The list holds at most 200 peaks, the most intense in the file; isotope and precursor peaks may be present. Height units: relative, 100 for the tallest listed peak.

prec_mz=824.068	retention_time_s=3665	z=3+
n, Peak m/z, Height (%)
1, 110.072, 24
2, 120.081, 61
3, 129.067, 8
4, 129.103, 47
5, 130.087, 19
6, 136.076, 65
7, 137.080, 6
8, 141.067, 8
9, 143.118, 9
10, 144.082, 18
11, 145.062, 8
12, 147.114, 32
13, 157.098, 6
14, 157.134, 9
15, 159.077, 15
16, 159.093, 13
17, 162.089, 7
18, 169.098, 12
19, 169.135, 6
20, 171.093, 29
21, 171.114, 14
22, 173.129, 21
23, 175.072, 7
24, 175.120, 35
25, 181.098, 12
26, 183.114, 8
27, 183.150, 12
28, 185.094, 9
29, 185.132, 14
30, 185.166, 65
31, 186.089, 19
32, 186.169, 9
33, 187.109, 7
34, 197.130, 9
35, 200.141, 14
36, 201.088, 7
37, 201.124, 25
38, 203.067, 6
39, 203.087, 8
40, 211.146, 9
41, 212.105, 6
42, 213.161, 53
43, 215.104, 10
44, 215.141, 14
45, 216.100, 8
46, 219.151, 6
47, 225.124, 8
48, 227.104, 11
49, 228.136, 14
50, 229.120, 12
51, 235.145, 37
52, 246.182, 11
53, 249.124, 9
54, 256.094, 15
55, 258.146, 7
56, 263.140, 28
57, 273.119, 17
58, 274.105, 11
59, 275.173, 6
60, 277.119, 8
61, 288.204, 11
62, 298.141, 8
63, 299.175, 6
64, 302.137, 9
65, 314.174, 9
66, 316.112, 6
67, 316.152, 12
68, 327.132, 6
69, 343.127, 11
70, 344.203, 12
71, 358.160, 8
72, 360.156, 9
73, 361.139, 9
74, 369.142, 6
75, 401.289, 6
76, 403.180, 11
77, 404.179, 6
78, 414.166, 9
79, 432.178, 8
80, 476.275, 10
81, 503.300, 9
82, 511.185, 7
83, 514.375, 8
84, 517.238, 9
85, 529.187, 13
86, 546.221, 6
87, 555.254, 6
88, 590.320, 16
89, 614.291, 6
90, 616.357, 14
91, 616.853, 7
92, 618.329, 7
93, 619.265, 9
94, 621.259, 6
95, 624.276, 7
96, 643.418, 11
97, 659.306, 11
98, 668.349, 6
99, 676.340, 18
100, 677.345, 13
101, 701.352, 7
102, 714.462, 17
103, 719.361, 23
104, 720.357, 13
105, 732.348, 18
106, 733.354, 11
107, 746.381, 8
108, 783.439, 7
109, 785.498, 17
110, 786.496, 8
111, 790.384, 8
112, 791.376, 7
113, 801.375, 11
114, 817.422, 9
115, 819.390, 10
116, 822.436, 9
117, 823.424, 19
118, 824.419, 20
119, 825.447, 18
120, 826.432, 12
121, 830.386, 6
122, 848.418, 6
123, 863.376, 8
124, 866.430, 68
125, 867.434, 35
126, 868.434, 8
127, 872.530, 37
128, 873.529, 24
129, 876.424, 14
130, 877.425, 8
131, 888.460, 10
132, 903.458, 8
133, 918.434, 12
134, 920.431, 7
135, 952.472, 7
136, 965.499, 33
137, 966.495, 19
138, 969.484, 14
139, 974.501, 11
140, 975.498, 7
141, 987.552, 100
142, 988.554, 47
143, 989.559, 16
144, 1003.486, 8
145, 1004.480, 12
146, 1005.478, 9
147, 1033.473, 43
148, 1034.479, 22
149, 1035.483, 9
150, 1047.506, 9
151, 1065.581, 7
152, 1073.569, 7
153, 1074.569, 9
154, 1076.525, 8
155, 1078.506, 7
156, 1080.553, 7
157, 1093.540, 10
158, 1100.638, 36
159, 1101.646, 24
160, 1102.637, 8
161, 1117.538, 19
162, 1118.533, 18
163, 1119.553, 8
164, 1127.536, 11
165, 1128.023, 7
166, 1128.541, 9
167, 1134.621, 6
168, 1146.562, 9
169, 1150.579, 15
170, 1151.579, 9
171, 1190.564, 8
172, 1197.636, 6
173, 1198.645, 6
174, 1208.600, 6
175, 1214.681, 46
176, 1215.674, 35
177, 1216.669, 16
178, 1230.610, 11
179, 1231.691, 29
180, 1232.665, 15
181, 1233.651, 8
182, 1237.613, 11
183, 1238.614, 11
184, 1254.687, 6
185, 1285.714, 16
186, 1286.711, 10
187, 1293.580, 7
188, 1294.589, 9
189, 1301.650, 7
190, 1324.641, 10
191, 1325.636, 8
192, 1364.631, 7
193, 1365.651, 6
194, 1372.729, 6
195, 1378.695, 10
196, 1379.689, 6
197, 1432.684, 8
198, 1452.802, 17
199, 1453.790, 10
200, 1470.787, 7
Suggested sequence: LGPGM(+15.99)M(+15.99)ISVDLSSGQVFENTEVK
Posterior probability: 0.98
Elemental formula: C105H172N26O38S2
Calculated monoisotopic mass: 2469.1767 Da
Matched intensity: 25%
Cleavages seen: 14 of 22
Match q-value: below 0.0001
Order taken from the database: L1-G2, P3-M6, S8-D10, G14-Q15, T20-E21
Ion assignments: 120.081: imm. F | 129.103: y1-H2O | 130.087: y1-NH3 | 143.118: a2 | 147.114: y1 | 171.114: b2 | 212.105: internal GPG | 246.182: y2 | 273.119: internal SGQ | 298.141: internal DLS-H2O | 302.137: internal SVD | 316.152: internal DLS | 360.156: internal SSGQ | 476.275: y4 | 590.320: y5 | 619.265: b6 | 668.349: b7-CH4SO | 701.352: y6-H2O | 719.361: y6 | 732.348: b7 | 733.354: b7 13C | 801.375: b8-H2O | 848.418: y7-H2O | 866.430: y7 | 867.434: y7 13C | 868.434: y7 13C2 | 965.499: y8 | 966.495: y8 13C | 1005.478: a10 | 1033.473: b10 | 1034.479: b10 13C | 1035.483: b10 13C2 | 1076.525: y9-NH3 | 1146.562: b11 | 1150.579: y10 | 1151.579: y10 13C | 1237.613: y11 | 1238.614: y11 13C | 1324.641: y12 | 1325.636: y12 13C
Probably mixed in: ASDSANLDSAAELLLR (2+), giving 159.077: b2 | 175.120: y1 | 274.105: b3 | 288.204: y2 | 361.139: b4 | 401.289: y3 | 432.178: b5 | 514.375: y4 | 546.221: b6 | 643.418: y5 | 659.306: b7 | 872.530: y8 | 987.552: y9 | 1100.638: y10 | 1214.681: y11 | 1285.714: y12

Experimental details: Digestion was done with trypsin. The fragments were produced by HCD.